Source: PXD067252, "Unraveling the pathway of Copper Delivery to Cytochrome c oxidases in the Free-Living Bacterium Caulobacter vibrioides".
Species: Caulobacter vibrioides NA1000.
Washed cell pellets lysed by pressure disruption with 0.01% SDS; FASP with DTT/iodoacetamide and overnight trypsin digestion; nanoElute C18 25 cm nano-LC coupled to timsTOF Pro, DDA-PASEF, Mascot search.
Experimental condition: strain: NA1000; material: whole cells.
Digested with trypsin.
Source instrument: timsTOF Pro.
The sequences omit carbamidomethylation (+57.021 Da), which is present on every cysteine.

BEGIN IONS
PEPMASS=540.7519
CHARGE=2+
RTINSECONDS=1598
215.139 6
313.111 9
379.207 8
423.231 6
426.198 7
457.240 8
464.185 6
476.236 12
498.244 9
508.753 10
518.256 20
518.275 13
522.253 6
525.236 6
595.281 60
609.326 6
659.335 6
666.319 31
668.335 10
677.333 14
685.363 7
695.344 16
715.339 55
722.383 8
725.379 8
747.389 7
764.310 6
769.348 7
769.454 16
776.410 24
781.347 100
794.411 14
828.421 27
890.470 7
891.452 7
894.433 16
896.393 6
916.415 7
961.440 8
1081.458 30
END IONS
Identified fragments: 379.207 is y3 +FGR, 595.281 is y5 +SE, 666.319 is y6 +A, 781.347 is y7 +D, 894.433 is y8 +I, 764.310 is y7-17
Candidates, best first: {"GEIDASEFGR": "very high"}
Modifications: none
Chemical formula: C45H69N13O18
Monoisotopic mass: 1079.4884 Da
Matched intensity: 35%
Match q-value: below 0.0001
Source protein: Replicative DNA helicase (CCNA_01737, A0A0H3C7A8)
Precursor neutral mass: 1079.489 Da